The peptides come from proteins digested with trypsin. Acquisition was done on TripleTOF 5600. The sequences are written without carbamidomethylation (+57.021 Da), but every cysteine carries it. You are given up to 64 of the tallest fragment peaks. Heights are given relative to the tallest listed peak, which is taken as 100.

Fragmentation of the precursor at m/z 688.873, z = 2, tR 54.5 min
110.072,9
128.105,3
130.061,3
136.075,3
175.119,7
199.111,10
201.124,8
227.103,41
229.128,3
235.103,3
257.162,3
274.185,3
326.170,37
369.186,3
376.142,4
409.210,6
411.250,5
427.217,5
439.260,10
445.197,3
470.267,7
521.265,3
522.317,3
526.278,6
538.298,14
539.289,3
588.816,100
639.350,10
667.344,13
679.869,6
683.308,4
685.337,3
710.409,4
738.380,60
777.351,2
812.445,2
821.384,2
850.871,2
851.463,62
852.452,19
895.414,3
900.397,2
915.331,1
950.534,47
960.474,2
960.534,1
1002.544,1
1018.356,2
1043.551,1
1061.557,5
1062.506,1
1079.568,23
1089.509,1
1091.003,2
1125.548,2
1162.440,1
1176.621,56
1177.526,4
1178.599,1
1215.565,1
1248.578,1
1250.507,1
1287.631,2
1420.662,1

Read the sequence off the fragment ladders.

For precursor m/z 688.873 and charge 2+: neutral mass 1375.731 Da.

y ladder, starting at 19.018 for water plus a proton, read from the C-terminus:
y1 175.119: +156.101 = R
y2 274.185: +99.066 = V
y4 538.298: +264.113 = a gap consistent with T + Y
y5 667.344: +129.046 = E
y6 738.380: +71.036 = A
y7 851.463: +113.083 = L/I
y8 950.534: +99.071 = V
y9 1079.568: +129.034 = E
y10 1176.621: +97.053 = P
The last y ion falls 200.12 short of MH+, which corresponds to a gap consistent with L/I + S, or T + V

b series, read from the N-terminus, beginning at a proton (1.007):
b2 201.124: +200.117 = a gap consistent with L/I + S, or T + V
b4 427.217: +226.093 = a gap consistent with E + P
b5 526.278: +99.061 = V
b7 710.409: +184.131 = a gap consistent with A + L/I

These singly charged ions give only part of the sequence: <gap 200.117>PEVLAE<gap 264.113>VR. Any L could be I.

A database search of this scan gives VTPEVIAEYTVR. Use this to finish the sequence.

200.117 = VT (calculated 200.116)
264.113 = YT (calculated 264.111)
The peptide's calculated mass is 1375.735 Da.

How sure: 99%
Fragment assignments:
Imm-Y: 136.075
y_1: 175.119
b_2: 201.124
internal-PE: 227.103
y_2-NH3: 257.162
y_2: 274.185
internal-PEV: 326.170
b_4-H2O: 409.210
b_4: 427.217
y_4-NH3: 521.265
b_5: 526.278
y_4: 538.298
y_10 2+: 588.816
y_11 2+: 639.350
y_5: 667.344
precursor-H2O 2+: 679.869
b_7: 710.409
y_6: 738.380
y_7: 851.463
y_8: 950.534
y_9-H2O: 1061.557
y_9: 1079.568
y_10: 1176.621